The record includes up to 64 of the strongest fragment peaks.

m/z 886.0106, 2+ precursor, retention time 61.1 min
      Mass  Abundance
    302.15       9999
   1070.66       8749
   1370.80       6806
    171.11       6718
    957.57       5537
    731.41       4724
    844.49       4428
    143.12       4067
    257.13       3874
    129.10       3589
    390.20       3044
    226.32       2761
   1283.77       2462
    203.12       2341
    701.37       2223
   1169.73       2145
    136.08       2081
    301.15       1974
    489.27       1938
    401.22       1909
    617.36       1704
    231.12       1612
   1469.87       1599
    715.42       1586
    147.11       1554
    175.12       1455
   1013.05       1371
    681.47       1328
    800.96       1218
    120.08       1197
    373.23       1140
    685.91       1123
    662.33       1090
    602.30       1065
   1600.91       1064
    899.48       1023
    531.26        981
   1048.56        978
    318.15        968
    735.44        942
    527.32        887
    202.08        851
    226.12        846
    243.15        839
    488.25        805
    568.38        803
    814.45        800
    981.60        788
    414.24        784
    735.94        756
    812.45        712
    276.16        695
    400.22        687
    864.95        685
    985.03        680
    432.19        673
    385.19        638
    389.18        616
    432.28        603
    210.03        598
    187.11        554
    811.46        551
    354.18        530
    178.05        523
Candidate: AVMVSNVLLINKVNEK 99%
Formula: C78H139N21O23S
Calculated mass: 1770.0073 Da
Matched intensity: 76%
Backbone bonds with an ion: 14 of 15
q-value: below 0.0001
Protein: Guanine deaminase (Gda, Q9WTT6)
Marked peaks:
  147.11 y1
  276.16 y2
  390.20 y3
  489.27 y4
  617.36 y5
  731.41 y6
  844.49 y7
  957.57 y8
  1070.66 y9
  1169.73 y10
  1283.77 y11
  1370.80 y12
  685.91 y12 2+
  1469.87 y13
  735.44 y13 2+
  1600.91 y14
  800.96 y14 2+
  171.11 b2
  302.15 b3
  401.22 b4
  488.25 b5
  602.30 b6
  701.37 b7
  814.45 b8
  129.10 y1-H2O
  527.32 y9-NH3 2+
  143.12 a2
  373.23 a4
  187.11 internal VS
  202.08 internal SN
  203.12 internal VM-CO
  231.12 internal VM
  243.15 internal NK
  301.15 internal VSN
  318.15 internal MVS
  400.22 internal VSNV
  414.24 internal SNVL
  432.19 internal MVSN

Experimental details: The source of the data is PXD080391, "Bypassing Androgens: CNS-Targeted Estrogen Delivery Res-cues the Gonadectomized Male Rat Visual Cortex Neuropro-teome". The biological source of the sample is Rattus norvegicus. Conditions of this sample: strain: Brown Norway; material: visual cortex; treatment: orchiectomy. Proteins were digested with trypsin. Instrument: Orbitrap Exploris 480.